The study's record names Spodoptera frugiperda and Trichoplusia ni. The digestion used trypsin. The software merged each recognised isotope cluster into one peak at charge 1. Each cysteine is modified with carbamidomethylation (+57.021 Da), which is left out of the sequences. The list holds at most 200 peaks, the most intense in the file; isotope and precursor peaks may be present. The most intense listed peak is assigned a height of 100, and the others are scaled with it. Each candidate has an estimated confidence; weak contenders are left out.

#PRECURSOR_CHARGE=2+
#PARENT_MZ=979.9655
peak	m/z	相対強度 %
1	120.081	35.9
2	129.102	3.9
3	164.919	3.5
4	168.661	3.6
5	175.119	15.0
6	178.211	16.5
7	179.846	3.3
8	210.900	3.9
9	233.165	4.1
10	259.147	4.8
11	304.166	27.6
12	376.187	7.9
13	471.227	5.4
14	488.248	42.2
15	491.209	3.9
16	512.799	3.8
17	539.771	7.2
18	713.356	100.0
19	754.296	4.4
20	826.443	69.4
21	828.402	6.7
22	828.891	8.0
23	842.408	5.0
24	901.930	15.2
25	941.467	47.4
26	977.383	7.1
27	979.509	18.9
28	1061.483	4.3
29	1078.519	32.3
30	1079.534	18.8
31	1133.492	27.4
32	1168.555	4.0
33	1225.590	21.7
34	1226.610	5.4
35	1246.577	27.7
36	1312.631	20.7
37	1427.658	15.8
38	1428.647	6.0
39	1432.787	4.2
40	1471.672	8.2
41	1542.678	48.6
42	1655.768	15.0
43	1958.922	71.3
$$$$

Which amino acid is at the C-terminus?
The residue is arginine (R).

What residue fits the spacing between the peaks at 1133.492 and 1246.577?
A difference of 113.085 is observed; it matches leucine or isoleucine (L/I), residue mass 113.084.

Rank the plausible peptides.
GVFLDDSFHDLPQPSER (very strong)

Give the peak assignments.
120.081 immonium F; 129.102 a2; 175.119 y1; 304.166 b3; 376.187 int FLD; 471.227 y4-NH3; 488.248 y4; 539.771 y9^2+; 713.356 y6; 826.443 y7; 828.402 b15^2+; 901.930 y15^2+; 941.467 y8; 1061.483 y9-NH3; 1078.519 y9; 1133.492 b10; 1225.590 y10; 1246.577 b11; 1312.631 y11; 1427.658 y12; 1471.672 b13; 1542.678 y13; 1655.768 b15; 1958.922 prec

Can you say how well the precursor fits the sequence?
m/z (calc) = 979.9658; error = -0.3 ppm.

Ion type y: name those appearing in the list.
y1, y4, y6, y7, y8, y9, y10, y11, y12, y13 and y15.

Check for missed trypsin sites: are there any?
There are none.

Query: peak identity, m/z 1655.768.
The signal at m/z 1655.768 is annotated b15: the first 15 residues (GVFLDDSFHDLPQPS), charge 1+.